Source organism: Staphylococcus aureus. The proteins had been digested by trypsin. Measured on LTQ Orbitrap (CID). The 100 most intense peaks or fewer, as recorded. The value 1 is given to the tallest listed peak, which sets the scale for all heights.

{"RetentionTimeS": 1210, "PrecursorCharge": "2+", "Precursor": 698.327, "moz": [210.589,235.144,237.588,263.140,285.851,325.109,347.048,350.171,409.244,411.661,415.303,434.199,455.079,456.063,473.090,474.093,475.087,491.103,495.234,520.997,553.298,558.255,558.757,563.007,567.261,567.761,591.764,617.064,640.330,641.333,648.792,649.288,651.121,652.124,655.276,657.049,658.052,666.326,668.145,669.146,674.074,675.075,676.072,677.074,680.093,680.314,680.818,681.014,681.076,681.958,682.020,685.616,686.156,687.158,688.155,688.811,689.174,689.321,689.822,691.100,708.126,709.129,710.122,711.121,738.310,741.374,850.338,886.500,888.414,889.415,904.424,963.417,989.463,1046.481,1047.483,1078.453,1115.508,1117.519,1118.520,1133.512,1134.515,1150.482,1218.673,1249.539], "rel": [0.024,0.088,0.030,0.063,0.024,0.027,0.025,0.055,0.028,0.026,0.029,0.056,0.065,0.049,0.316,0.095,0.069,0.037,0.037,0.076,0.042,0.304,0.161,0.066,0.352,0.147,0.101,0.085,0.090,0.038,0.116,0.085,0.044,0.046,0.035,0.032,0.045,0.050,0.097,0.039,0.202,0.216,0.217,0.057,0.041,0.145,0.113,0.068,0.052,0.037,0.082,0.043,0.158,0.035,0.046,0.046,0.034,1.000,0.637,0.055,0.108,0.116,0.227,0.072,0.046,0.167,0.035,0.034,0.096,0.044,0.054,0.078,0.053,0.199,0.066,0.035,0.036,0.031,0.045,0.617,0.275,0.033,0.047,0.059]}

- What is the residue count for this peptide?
  It contains 13 residues.

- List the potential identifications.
  VYSGTM(ox)TSGSYVK (confidence 0.99)

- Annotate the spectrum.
  * 235.144 = a2
* 263.140 = b2
* 350.171 = b3
* 409.244 = y3
* 495.234 = y9^2+
* 553.298 = y5
* 558.255 = y11-H2O^2+
* 558.757 = y11-H2O^2+ 13C
* 567.261 = y11^2+
* 567.761 = y11^2+ 13C
* 640.330 = y6
* 641.333 = y6 13C
* 648.792 = y12^2+
* 649.288 = y12^2+ 13C
* 655.276 = b6
* 666.326 = p-CH4SO^2+
* 689.321 = p-H2O^2+
* 689.822 = p-H2O^2+ 13C
* 738.310 = b7-H2O
* 741.374 = y7
* 888.414 = y8
* 889.415 = y8 13C
* 989.463 = y9
* 1046.481 = y10
* 1047.483 = y10 13C
* 1115.508 = y11-H2O
* 1133.512 = y11
* 1134.515 = y11 13C
* 1150.482 = b11
* 1249.539 = b12

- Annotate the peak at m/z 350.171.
  m/z 350.171 is assigned as b3, that is, the first 3 residues (VYS), charge 1+.

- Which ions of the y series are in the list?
  y3, y5, y6, y7, y8, y9, y10, y11 and y12.